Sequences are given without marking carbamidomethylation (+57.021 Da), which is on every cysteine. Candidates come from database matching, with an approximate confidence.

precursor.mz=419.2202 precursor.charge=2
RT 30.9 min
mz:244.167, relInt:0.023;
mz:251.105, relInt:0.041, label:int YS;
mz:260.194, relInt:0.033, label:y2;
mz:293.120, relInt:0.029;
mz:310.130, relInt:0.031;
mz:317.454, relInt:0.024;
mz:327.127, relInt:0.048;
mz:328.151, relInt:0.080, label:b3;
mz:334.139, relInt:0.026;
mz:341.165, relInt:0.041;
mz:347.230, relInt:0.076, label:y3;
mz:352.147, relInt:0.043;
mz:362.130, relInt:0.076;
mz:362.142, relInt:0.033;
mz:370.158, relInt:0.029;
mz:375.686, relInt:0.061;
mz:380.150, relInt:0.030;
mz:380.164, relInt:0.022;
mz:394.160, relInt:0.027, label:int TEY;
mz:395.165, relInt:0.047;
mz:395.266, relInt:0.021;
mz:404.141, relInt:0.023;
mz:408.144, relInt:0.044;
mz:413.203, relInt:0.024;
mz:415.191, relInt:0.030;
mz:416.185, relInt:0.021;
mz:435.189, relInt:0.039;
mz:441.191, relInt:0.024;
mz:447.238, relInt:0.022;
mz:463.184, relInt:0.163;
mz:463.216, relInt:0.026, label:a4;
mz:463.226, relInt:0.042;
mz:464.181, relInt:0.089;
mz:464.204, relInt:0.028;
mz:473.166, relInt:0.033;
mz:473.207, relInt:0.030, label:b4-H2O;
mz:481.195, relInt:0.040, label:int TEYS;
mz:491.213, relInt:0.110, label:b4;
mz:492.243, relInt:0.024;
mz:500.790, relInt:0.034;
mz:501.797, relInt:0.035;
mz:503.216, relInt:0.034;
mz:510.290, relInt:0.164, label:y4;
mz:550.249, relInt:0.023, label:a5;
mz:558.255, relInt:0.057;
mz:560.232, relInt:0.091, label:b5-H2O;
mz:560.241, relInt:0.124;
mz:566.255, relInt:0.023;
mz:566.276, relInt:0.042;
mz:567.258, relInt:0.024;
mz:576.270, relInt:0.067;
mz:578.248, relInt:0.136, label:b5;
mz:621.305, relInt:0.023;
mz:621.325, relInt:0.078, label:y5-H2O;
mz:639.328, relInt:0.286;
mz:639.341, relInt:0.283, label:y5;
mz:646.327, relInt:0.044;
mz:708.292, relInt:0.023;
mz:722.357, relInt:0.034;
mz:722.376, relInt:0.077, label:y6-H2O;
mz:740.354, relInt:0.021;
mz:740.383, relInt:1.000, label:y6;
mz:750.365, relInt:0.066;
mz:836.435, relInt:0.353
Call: PTEYSIK - 98%
Modifications: none | Calculated mass: 836.4280 Da | Intensity explained: 48% | Termini: one end was not made by the enzyme | Stretches of unproven order: I6-K7

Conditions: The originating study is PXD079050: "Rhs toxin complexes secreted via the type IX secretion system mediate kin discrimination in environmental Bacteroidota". Material from Chryseobacterium nematophagum was analysed. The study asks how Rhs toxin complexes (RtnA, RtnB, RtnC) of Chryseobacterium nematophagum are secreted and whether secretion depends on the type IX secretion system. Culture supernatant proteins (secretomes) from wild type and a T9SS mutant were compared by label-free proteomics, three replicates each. Sample conditions: material: culture supernatant (secreted proteins); genotype: wild type; time: overnight culture; extract: TCA precipitation. Digestion was done with trypsin. Run on timsTOF HT.